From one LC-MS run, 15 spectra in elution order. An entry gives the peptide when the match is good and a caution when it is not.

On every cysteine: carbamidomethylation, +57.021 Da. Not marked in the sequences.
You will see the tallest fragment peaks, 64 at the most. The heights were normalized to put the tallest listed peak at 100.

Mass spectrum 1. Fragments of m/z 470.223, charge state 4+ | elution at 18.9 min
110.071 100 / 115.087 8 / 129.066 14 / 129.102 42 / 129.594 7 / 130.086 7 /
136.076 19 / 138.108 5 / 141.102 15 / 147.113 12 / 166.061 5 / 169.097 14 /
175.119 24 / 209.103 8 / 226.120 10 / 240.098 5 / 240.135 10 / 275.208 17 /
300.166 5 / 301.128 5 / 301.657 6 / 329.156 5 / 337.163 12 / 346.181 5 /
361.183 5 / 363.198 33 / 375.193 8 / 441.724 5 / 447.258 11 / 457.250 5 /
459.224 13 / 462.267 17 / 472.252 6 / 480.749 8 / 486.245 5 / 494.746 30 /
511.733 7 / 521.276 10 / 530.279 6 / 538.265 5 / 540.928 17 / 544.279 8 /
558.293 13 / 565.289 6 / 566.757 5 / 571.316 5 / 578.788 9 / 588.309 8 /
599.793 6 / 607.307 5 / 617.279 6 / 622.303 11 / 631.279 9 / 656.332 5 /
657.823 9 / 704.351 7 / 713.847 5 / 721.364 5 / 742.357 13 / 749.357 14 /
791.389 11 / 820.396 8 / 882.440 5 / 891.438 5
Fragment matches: 110.071 immonium H, 175.119 y1, 240.098 b2-H2O, 300.166 y5^2, 363.198 y3, 441.724 y8^2, 462.267 y4, 540.928 y14^3, 599.793 y10^2, 656.332 y11^2, 713.847 y12^2, 742.357 y13^2, 882.440 y8
Suggested sequence: EQHGDLCRPGEHVTSR, very high
Elemental formula: C75H120N28O27S | Calculated mass: 1876.8598 Da | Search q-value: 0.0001 | Taxon: Homo sapiens | Precursor neutral mass: 1876.863 Da

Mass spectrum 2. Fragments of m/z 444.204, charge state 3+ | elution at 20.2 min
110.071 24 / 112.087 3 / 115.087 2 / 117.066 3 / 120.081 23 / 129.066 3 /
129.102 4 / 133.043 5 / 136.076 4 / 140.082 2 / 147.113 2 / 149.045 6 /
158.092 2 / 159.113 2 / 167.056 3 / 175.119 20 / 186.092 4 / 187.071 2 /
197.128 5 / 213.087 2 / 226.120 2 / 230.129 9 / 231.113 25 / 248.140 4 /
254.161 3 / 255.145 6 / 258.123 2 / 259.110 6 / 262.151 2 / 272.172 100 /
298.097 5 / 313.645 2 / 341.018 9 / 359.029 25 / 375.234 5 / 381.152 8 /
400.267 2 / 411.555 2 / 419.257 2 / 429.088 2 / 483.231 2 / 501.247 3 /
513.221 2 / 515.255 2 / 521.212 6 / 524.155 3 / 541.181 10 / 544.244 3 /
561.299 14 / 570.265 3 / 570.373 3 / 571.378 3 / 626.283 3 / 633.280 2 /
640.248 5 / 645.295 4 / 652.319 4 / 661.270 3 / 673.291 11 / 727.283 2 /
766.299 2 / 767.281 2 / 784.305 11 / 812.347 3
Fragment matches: 110.071 immonium H, 112.087 immonium R-NH3, 120.081 immonium F, 133.043 immonium C(cam), 158.092 y1-NH3, 175.119 y1, 213.087 internal DP, 248.140 a2, 254.161 y2-H2O, 255.145 y2-NH3, 258.123 b2-H2O, 259.110 b2-NH3, 272.172 y2, 298.097 internal CH, 381.152 internal HQD, 501.247 b5-H2O, 515.255 y4, 521.212 b9-H2O^2, 541.181 internal CHQD, 652.319 y5, 812.347 y6
Suggested sequence: QFGSVCHQDPR, very high
Elemental formula: C55H83N19O18S | Calculated mass: 1329.5884 Da | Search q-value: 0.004 | Taxon: Homo sapiens | Precursor neutral mass: 1329.590 Da
Likely interfering peptide: GGSRGEEVGELSR, 3+, precursor 444.89. Ions: 262.151 y2, 375.234 y3, 544.244 b6, 561.299 y5, 673.291 b7

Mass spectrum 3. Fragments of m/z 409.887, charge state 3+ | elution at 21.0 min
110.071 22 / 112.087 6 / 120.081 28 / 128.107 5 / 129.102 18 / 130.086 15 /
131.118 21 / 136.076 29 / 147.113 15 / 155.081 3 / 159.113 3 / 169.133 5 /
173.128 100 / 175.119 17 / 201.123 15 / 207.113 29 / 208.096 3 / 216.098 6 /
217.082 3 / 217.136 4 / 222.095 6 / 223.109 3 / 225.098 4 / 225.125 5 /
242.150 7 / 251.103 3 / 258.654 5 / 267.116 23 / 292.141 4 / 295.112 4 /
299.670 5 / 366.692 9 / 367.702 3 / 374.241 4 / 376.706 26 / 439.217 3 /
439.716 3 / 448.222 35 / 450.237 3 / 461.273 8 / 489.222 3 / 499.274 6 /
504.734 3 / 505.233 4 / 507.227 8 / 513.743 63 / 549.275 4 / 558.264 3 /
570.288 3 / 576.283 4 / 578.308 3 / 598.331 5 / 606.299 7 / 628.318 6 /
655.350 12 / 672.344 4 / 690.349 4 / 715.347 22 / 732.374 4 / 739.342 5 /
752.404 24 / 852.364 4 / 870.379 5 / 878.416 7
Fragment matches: 110.071 immonium H, 120.081 immonium F, 129.102 y1-H2O, 130.086 y1-NH3, 147.113 y1, 159.113 y3^2, 216.098 internal SGA, 225.125 b2-NH3, 242.150 b2, 292.141 internal PGH, 299.670 y6^2, 367.702 y8-H2O^2, 374.241 y4, 376.706 y8^2, 450.237 y9^2, 461.273 y5, 507.227 internal PGHSGA, 549.275 y11-NH3^2, 598.331 y6, 655.350 y7, 752.404 y8
Suggested sequence: LQSFPGHSGAVK, very high
Elemental formula: C55H86N16O16 | Calculated mass: 1226.6408 Da | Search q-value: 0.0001 | Taxon: Homo sapiens | Precursor neutral mass: 1226.639 Da

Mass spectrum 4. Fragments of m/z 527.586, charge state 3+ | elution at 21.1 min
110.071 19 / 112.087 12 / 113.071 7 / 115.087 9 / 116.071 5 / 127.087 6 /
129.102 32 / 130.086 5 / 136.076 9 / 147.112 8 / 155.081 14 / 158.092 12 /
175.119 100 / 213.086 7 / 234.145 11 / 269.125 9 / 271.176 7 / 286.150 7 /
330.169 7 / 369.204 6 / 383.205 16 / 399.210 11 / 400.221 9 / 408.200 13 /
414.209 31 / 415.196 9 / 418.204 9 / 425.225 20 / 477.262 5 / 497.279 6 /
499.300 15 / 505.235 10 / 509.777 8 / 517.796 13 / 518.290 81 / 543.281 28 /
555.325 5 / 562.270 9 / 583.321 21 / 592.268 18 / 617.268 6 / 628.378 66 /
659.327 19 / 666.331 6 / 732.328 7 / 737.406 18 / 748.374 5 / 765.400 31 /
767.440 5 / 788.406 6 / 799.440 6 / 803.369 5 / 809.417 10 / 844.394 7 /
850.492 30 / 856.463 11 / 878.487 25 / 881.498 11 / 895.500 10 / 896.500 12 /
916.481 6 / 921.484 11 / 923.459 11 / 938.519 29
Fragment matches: 129.102 y1-H2O, 130.086 y1-NH3, 136.076 immonium Y, 147.112 y1, 234.145 y2, 543.281 y5, 921.484 y8
Suggested sequence: QESDTVSYKPPDSK, high
Elemental formula: C67H105N17O27 | Calculated mass: 1579.7366 Da | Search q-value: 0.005 | Taxon: Homo sapiens | Precursor neutral mass: 1579.736 Da

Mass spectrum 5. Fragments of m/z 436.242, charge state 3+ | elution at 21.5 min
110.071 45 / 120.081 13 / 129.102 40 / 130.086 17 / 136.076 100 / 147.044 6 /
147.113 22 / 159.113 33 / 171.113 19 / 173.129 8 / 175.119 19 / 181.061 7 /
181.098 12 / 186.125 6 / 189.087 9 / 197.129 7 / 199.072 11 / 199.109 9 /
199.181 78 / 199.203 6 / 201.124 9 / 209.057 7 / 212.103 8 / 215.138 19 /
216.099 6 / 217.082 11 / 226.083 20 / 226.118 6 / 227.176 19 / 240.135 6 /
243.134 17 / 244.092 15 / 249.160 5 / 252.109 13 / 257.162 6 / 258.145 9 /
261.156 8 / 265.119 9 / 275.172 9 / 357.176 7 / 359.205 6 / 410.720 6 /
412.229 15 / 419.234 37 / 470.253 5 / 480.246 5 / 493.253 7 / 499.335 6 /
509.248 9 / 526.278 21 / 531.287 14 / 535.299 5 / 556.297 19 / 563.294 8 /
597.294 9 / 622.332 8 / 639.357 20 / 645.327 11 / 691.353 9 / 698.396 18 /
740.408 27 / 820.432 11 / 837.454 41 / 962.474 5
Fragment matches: 110.071 immonium H, 129.102 y1-H2O, 130.086 y1-NH3, 147.113 y1, 171.113 internal PT-CO, 181.098 internal PT-H2O, 197.129 internal TI-H2O, 199.109 internal PT, 199.181 a2, 212.103 internal NP, 215.138 internal TI, 216.099 internal EN-CO, 226.083 internal EN-H2O, 227.176 b2, 243.134 internal LE, 244.092 internal EN, 252.109 internal NH, 257.162 y2-H2O, 258.145 y2-NH3, 275.172 y2, 357.176 internal LEN, 410.720 y7-NH3^2, 412.229 y3, 419.234 y7^2, 470.253 b4, 493.253 internal INHQ, 509.248 y4-NH3, 526.278 y4, 563.294 internal PTINH, 622.332 y5-NH3, 639.357 y5, 691.353 internal PTINHQ, 740.408 y6, 820.432 y7-NH3, 837.454 y7
Suggested sequence: LLENPTINHQK, very high
Elemental formula: C57H95N17O18 | Calculated mass: 1305.7041 Da | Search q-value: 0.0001 | Taxon: Homo sapiens | Precursor neutral mass: 1305.704 Da

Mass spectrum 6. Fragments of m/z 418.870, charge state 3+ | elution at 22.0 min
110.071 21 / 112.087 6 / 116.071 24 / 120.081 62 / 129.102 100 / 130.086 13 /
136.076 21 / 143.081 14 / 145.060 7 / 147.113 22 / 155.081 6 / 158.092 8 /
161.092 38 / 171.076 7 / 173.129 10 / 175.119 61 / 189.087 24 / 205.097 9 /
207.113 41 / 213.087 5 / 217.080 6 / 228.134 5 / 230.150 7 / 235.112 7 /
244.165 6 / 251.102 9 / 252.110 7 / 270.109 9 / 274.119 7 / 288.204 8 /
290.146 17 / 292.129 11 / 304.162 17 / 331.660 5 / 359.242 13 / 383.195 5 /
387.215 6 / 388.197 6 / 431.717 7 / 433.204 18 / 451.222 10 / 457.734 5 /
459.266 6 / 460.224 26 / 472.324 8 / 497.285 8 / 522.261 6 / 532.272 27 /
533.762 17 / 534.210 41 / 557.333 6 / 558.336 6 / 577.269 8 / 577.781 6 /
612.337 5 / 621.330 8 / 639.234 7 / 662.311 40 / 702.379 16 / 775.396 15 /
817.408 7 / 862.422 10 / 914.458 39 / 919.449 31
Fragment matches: 112.087 immonium R-NH3, 120.081 immonium F, 145.060 internal GS, 158.092 y1-NH3, 161.092 a2, 171.076 b2-H2O, 175.119 y1, 189.087 b2, 205.097 internal FG, 274.119 internal SFG-H2O, 290.146 y2, 292.129 internal SFG, 331.660 y5^2, 388.197 y6^2, 431.717 y7^2, 451.222 y8-H2O^2, 460.224 y8^2, 533.762 y9^2, 534.210 y4, 662.311 y5, 775.396 y6, 862.422 y7, 919.449 y8
Suggested sequence: TSFGSLKDEDR, very high
Elemental formula: C52H83N15O21 | Calculated mass: 1253.5888 Da | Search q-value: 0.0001 | Taxon: Homo sapiens | Precursor neutral mass: 1253.588 Da

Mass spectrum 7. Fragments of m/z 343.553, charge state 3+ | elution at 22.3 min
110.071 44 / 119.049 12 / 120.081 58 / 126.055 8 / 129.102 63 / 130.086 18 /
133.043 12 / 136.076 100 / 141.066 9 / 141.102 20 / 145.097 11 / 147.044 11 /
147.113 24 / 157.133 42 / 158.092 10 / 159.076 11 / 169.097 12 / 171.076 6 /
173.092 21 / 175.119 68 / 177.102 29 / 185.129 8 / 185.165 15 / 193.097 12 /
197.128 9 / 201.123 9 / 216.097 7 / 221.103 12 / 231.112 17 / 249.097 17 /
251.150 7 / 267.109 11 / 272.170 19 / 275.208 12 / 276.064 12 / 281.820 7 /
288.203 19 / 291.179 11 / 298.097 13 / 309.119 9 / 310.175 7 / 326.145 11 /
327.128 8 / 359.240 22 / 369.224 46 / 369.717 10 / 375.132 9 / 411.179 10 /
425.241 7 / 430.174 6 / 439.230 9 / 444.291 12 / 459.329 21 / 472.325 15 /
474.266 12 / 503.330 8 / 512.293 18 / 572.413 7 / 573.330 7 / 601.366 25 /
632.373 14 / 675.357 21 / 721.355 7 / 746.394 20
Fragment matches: 129.102 y1-H2O, 130.086 y1-NH3, 147.113 y1, 216.097 b2, 275.208 y2, 326.145 b3-H2O, 327.128 b3-NH3, 439.230 b4-H2O, 459.329 y4, 572.413 y5
Suggested sequence: QSQLLALKK, high
Elemental formula: C46H85N13O13 | Calculated mass: 1027.6390 Da | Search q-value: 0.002 | Taxon: Homo sapiens | Precursor neutral mass: 1027.637 Da
Likely interfering peptide: YEHELALR, 3+, precursor 344.18. Ions: 175.119 y1, 288.203 y2, 359.240 y3, 430.174 b3, 472.325 y4, 601.366 y5

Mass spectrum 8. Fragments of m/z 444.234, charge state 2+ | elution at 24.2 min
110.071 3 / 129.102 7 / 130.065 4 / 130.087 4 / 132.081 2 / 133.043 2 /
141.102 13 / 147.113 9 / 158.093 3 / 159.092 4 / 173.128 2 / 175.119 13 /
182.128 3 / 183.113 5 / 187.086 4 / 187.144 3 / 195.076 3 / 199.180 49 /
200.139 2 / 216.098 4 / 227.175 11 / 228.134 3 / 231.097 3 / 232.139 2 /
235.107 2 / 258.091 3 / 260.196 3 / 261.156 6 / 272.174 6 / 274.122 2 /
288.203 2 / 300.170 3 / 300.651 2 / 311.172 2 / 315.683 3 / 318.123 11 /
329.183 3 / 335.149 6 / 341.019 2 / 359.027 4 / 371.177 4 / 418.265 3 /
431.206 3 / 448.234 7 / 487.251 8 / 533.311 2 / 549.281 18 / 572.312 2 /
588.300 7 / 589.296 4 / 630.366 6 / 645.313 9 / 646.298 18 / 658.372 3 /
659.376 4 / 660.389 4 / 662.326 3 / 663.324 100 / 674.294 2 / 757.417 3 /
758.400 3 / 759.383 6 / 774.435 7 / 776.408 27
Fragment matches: 129.102 y1-H2O, 130.087 y1-NH3, 147.113 y1, 159.092 immonium W, 261.156 y2, 272.174 a2, 300.170 b2, 487.251 y4, 588.300 y5
Suggested sequence: LWTPENK, high
Elemental formula: C41H62N10O12 | Calculated mass: 886.4549 Da | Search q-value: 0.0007 | Taxon: Homo sapiens | Precursor neutral mass: 886.453 Da

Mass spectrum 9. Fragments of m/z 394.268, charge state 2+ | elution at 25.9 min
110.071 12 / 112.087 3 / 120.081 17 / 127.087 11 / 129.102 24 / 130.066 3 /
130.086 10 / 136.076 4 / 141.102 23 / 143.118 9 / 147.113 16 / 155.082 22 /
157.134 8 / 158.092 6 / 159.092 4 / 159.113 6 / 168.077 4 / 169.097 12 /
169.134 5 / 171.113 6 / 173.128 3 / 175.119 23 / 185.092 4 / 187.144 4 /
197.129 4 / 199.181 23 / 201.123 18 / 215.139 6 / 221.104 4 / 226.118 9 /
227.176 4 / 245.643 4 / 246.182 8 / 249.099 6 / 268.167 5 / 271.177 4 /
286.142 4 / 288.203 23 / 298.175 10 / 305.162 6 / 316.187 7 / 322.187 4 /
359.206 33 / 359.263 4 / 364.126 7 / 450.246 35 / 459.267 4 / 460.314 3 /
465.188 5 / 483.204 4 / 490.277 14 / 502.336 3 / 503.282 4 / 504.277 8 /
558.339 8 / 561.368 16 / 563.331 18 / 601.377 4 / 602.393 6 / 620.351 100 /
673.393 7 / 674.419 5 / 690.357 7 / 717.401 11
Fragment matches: 129.102 y1-H2O, 130.086 y1-NH3, 147.113 y1, 199.181 a2, 227.176 b2, 246.182 y2, 359.263 y3, 460.314 y4, 561.368 y5
Suggested sequence: LITTLVK, high
Elemental formula: C37H70N8O10 | Calculated mass: 786.5215 Da | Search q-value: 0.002 | Precursor neutral mass: 786.521 Da
Likely interfering peptide: APGLGAFR, 2+, precursor 394.72. Ions: 169.097 b2, 175.119 y1, 226.118 b3, 322.187 y2, 450.246 y4, 563.331 y5, 620.351 y6, 717.401 y7

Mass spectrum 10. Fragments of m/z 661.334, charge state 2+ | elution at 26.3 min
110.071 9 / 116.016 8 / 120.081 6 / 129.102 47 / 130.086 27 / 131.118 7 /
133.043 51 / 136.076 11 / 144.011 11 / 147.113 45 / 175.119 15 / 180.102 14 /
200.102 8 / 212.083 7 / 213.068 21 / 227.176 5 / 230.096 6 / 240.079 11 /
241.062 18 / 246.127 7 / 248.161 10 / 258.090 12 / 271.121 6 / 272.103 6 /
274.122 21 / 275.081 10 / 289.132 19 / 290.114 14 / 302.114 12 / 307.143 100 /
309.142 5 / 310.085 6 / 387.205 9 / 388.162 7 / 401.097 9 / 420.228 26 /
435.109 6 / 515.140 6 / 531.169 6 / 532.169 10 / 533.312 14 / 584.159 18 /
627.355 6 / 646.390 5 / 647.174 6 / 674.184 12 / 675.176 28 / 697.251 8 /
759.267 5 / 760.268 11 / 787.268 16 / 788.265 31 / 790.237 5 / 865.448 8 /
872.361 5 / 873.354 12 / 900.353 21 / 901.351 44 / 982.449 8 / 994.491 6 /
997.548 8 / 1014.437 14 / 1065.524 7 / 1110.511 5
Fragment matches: 175.119 y1, 627.355 y6-CH4SO, 997.548 y9-CH4SO
Suggested sequence: LM[Oxidation]EQLANIAM[Oxidation]R, very low / LM[Oxidation]EQLANLAM[Oxidation]R, very low / HSANHNVKDATK, very low
Precursor neutral mass: 1320.653 Da

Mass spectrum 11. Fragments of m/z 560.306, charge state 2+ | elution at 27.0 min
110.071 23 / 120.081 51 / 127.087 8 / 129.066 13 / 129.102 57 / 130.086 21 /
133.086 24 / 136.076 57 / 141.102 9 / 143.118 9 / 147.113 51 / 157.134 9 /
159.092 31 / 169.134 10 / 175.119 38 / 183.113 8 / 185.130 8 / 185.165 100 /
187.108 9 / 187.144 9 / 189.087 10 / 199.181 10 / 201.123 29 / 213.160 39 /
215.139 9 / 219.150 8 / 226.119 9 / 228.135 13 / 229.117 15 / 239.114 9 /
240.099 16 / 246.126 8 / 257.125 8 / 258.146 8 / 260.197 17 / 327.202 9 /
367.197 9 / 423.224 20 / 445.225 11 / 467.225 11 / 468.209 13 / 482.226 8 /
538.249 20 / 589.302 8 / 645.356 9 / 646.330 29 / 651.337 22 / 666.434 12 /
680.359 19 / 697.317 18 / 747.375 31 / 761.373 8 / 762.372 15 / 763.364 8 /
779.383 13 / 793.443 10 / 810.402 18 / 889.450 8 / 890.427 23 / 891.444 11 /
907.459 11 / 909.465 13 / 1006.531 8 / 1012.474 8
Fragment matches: 120.081 immonium F, 129.102 y1-H2O, 130.086 y1-NH3, 147.113 y1, 185.165 a2, 213.160 b2, 258.146 y2-H2O, 423.224 y3, 445.225 y7-H2O^2, 538.249 y4, 651.337 y5, 680.359 b6-NH3, 761.373 y6-H2O, 762.372 y6-NH3, 779.383 y6, 889.450 y7-H2O, 890.427 y7-NH3, 907.459 y7, 1006.531 y8
Suggested sequence: IVQQLDFEK, very high
Elemental formula: C51H82N12O16 | Calculated mass: 1118.5972 Da | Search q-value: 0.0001 | Taxon: Homo sapiens | Precursor neutral mass: 1118.597 Da

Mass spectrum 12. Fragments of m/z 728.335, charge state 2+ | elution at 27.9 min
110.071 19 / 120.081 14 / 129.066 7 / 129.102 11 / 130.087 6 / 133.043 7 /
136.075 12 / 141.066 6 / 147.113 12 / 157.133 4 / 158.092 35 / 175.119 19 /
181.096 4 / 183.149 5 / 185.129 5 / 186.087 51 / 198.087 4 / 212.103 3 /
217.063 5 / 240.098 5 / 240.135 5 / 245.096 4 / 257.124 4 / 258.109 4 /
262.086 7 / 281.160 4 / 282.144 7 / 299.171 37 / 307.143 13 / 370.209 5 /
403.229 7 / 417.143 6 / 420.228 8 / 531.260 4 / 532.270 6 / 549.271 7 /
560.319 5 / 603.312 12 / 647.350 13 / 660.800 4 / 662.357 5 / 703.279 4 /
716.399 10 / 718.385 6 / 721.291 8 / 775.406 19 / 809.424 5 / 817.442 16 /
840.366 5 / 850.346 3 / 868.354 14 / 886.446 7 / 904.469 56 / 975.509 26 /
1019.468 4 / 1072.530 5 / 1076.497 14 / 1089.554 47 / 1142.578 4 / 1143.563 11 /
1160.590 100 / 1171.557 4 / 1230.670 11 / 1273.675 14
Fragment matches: 120.081 immonium F, 129.102 y1-H2O, 130.087 y1-NH3, 133.043 immonium C(cam), 147.113 y1, 198.087 b2-CH4SO, 262.086 b2, 307.143 y2, 420.228 y3, 531.260 y4-H2O, 549.271 y4, 662.357 y5, 809.424 y6
Suggested sequence: M[Oxidation]NQEQFIELCK, high
Elemental formula: C61H98N16O21S2 | Calculated mass: 1454.6534 Da | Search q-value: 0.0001 | Taxon: Homo sapiens | Precursor neutral mass: 1454.655 Da

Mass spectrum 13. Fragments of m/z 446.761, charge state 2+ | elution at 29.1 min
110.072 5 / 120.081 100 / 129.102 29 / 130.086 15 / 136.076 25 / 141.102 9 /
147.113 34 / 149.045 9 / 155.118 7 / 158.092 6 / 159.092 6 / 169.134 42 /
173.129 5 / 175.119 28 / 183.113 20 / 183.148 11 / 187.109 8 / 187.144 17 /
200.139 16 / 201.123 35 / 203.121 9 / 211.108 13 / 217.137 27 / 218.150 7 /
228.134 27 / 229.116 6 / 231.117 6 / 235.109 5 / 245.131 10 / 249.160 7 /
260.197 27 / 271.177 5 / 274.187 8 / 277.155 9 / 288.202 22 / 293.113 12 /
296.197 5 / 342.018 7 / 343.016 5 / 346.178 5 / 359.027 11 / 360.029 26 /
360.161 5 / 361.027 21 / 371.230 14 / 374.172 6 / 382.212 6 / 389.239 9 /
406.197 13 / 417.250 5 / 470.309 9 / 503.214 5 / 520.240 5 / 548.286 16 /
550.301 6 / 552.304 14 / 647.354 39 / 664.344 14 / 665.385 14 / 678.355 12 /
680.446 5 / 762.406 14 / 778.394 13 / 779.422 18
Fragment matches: 129.102 y1-H2O, 130.086 y1-NH3, 136.076 immonium Y, 147.113 y1, 200.139 a2, 211.108 b2-NH3, 228.134 b2, 260.197 y2, 371.230 y3-H2O, 389.239 y3, 406.197 internal LYE, 520.240 internal NLYE, 552.304 y4, 665.385 y5, 762.406 y6-NH3, 779.422 y6
Suggested sequence: LNLYELK, very high
Elemental formula: C42H69N9O12 | Calculated mass: 891.5066 Da | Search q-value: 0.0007 | Taxon: Homo sapiens | Precursor neutral mass: 891.507 Da

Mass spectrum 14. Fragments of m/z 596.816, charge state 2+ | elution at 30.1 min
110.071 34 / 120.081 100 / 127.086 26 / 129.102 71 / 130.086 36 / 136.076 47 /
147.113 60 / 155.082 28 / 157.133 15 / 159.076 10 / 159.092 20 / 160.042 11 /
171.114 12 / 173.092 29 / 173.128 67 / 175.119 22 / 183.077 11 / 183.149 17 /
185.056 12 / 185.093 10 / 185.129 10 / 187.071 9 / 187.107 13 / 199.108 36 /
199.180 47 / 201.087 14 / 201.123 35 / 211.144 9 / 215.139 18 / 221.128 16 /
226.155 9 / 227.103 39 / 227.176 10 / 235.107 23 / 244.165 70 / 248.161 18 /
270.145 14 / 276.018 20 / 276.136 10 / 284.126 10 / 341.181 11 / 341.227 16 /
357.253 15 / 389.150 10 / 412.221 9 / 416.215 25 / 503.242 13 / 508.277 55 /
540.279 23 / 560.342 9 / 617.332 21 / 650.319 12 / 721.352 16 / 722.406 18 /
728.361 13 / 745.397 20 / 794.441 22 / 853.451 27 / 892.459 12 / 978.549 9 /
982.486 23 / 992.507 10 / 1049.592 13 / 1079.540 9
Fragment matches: 120.081 immonium F, 129.102 y1-H2O, 130.086 y1-NH3, 147.113 y1, 173.128 a2, 187.107 y2-NH3, 201.123 b2, 270.145 b3-H2O, 341.181 b4-H2O, 416.215 y4, 503.242 y5, 650.319 y6, 721.352 y7, 992.507 y10
Suggested sequence: SLSALAFSPDGK, very high
Elemental formula: C53H85N13O18 | Calculated mass: 1191.6136 Da | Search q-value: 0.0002 | Taxon: Homo sapiens | Precursor neutral mass: 1191.617 Da
Likely interfering peptide: EATFQMELPK, 2+, precursor 597.30. Ions: 201.087 b2, 244.165 y2, 357.253 y3, 617.332 y5, 745.397 y6, 892.459 y7

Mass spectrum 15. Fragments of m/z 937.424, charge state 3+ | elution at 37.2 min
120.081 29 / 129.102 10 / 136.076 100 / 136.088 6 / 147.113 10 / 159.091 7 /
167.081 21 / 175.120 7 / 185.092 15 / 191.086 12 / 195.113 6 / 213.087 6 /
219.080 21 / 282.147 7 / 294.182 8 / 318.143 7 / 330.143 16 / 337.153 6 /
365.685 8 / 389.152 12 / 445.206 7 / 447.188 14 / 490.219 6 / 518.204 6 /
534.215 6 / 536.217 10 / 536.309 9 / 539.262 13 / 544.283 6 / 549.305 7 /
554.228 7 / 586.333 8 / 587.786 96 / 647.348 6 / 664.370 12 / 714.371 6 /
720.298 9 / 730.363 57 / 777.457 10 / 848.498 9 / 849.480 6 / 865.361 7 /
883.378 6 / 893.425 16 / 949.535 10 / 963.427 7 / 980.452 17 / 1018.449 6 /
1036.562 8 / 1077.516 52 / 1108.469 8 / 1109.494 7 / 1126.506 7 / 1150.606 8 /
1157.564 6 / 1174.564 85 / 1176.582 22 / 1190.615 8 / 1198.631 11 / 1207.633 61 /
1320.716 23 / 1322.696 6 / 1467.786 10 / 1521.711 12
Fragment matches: 120.081 immonium F, 136.076 immonium Y, 159.091 immonium W, 167.081 internal PS-H2O, 175.120 y1, 185.092 internal PS, 195.113 internal PP, 282.147 internal PPS, 318.143 internal YPG, 365.685 y6^2, 445.206 internal PSYP, 447.188 internal PFSD, 534.215 internal PFSDS, 539.262 y9^2, 587.786 y10^2, 720.298 internal PFSDSW, 730.363 y6, 893.425 y7, 963.427 b9, 980.452 y8, 1077.516 y9, 1108.469 b10-H2O, 1109.494 y18-H2O^2, 1174.564 y10, 1521.711 y13
Suggested sequence: AATPFSDSWYYPSYPPSYPGTWNR, high
Elemental formula: C134H172N30O38 | Calculated mass: 2809.2449 Da | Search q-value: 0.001 | Taxon: Homo sapiens | Precursor neutral mass: 2809.250 Da

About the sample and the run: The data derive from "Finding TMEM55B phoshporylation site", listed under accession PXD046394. Taxon: Homo sapiens. Conditions of this sample: strain: U2OS; material: cells; genotype: TMEM55B wild type-GFP expression (adenovirus); extract: GFP pull-down, gel band, chymotrypsin digest. Run on Orbitrap Fusion Lumos, fragmented with HCD.